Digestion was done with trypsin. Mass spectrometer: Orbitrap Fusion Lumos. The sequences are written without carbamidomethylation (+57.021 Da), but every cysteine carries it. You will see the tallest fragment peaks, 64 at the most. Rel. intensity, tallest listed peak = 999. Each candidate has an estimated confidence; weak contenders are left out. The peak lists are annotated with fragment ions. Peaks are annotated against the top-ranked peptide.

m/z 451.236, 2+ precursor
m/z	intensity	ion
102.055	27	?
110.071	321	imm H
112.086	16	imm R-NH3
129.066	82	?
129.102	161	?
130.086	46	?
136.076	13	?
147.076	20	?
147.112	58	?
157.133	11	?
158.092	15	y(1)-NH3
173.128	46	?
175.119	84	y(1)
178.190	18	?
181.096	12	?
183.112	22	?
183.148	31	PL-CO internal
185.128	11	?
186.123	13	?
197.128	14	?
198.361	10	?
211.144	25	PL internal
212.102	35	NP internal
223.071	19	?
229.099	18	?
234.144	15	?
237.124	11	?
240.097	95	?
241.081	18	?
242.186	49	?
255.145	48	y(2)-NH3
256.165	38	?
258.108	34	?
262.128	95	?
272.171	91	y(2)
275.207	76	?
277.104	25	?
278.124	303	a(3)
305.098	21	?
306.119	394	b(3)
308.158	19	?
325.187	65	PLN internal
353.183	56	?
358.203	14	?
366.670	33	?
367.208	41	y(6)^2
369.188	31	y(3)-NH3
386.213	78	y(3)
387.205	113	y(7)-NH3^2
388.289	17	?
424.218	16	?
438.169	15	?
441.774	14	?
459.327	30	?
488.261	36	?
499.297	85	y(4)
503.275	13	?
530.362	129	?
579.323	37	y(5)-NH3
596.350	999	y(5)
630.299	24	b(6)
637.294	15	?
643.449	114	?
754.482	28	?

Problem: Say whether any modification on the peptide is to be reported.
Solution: Yes, it has cyclisation to pyroglutamate on the N-terminus.

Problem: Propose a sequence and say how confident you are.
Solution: [Gln->pyro-Glu]-QGHPLNPR
Probability: 0.99
Other contenders: n/a

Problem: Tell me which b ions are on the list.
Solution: b3 and b6.

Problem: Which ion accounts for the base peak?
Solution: For m/z 596.350, the assignment is y(5): the last 5 residues (PLNPR), charge 1+.

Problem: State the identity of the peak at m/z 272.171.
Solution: Ion y(2) is the peak at m/z 272.171: the last 2 residues (PR), charge 1+.